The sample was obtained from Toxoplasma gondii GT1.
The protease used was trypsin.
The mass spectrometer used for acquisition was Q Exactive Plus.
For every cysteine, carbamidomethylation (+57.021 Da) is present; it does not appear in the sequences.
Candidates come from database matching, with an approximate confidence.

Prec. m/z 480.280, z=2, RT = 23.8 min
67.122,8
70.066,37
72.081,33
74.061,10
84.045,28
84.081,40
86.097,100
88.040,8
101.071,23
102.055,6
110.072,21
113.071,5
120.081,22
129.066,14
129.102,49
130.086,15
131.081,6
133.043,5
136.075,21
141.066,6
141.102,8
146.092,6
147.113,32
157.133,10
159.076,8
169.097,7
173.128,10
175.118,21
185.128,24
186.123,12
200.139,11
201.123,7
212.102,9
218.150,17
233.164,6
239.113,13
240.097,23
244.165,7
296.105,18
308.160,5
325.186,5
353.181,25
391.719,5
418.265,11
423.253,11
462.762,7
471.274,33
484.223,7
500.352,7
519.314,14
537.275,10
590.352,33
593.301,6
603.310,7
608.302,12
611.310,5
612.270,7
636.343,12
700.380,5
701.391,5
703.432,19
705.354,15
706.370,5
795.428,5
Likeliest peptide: QQIATSLAK
ID confidence: 0.99
Competing matches: none in contention
Mods: none
Share of listed intensity explained: 52%
Protein match: Clathrin heavy chain (TGGT1_290950, A0A125YSB0)
Measured neutral mass: 958.545 Da
Residues whose order the peaks leave open: S6-L7
Identified fragments: 147.11 y1+, 218.15 y2+, 418.27 y4+, 519.31 y5+, 590.35 y6+, 703.43 y7+, 129.10 y1-H2O+, 130.09 y1-NH3+, 200.14 y2-H2O+, 201.12 y2-NH3+, 239.11 b2-H2O+, 240.10 b2-NH3+, 353.18 b3-NH3+, 611.31 b6-H2O+, 795.43 b8-H2O+, 101.07 a1+, 471.27 parent-H2O++, 74.06 imm T, 84.05 imm Q-NH3, 84.08 imm K-NH3, 86.10 imm L/I